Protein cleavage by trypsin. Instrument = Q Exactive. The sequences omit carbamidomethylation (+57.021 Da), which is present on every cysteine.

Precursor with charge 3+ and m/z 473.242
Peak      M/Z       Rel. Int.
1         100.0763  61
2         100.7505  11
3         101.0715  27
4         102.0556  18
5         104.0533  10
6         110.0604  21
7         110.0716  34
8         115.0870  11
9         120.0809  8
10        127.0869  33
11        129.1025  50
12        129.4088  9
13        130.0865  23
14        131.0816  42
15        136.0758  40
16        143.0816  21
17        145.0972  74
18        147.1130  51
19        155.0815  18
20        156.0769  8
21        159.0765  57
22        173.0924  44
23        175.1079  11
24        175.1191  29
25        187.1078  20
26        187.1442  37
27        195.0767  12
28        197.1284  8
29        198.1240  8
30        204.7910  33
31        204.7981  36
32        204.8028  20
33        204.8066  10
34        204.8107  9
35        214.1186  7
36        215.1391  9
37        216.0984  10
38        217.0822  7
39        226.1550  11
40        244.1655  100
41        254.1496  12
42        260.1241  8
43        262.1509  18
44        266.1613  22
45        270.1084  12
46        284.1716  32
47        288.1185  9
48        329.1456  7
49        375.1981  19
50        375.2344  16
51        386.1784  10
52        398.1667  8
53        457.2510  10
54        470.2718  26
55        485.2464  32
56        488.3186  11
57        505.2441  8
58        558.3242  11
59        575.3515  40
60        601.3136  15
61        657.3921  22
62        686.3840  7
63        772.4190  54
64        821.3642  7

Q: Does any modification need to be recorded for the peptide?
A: None to report.

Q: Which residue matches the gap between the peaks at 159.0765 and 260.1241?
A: A residue mass of 101.0477, that of threonine (T), matches the observed gap of 101.0476.

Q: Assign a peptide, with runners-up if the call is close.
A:
  TGTLTTNQMSVHK - 99%

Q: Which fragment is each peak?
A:
- 147.1130: y1 +K
- 284.1716: y2 +H
- 470.2718: y4 +SV
- 601.3136: y5 +M
- 159.0765: b2 +TG
- 260.1241: b3 +T
- 129.1025: y1-H2O
- 130.0865: y1-NH3
- 266.1613: y2-H2O
- 131.0816: a2
- 101.0715: imm Q
- 104.0533: imm M
- 110.0716: imm H
Another precursor seems to contribute: DRNVIETTDAER [z=3] - y1 175.1191, y3 375.1981, b3 386.1784, b4 485.2464, y7 821.3642